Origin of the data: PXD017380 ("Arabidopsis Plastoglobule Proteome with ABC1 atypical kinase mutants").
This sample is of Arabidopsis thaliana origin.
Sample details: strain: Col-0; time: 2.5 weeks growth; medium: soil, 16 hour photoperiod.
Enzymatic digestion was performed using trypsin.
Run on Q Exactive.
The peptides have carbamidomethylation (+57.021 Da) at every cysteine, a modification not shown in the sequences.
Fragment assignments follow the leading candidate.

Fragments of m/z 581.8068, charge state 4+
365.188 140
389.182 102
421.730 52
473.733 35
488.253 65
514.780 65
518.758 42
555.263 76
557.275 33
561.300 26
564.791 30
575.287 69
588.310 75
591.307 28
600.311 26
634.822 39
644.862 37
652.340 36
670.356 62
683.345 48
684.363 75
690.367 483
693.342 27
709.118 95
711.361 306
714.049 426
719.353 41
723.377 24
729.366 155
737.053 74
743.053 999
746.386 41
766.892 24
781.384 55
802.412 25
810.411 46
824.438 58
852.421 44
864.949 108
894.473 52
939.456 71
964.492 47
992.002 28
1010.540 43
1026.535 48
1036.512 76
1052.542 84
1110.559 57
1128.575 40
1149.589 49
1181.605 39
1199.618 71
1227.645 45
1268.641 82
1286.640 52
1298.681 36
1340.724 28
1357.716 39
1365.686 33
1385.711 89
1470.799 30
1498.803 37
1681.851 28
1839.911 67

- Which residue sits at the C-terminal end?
  Arginine (R).

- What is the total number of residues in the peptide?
  Peptide length = 21 residues.

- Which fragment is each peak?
  729.366: y6+ | 365.188: y6++ | 421.730: y7++ | 514.780: y9++ | 588.310: y10++ | 644.862: y11++ | 766.892: y13++ | 864.949: y15++ | 690.367: y18+++ | 714.049: y19+++ | 743.053: y20+++ | 1036.512: b10+ | 518.758: b10++ | 1149.589: b11+ | 575.287: b11++ | 711.361: y6-H2O+ | 824.438: y7-H2O+ | 1010.540: y9-H2O+ | 1026.535: y18-NH3++ | 1365.686: b13-H2O+ | 683.345: b13-H2O++ | 652.340: internal PSRPVD

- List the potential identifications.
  {"PSAPSRPVDELFSVIPEDGRR": "99%"}

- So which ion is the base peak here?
  m/z 743.053 represents y20+++, namely the last 20 residues (SAPSRPVDELFSVIPEDGRR), charge 3+.

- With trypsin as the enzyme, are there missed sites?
  1: after R20.

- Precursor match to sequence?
  theoretical_mz=581.8053; error=+2.6 ppm.

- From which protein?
  Protein PLASTID TRANSCRIPTIONALLY ACTIVE 16, chloroplastic (PTAC16, Q9STF2), residues 326 to 346 (not unique: other genes encoding it, 1).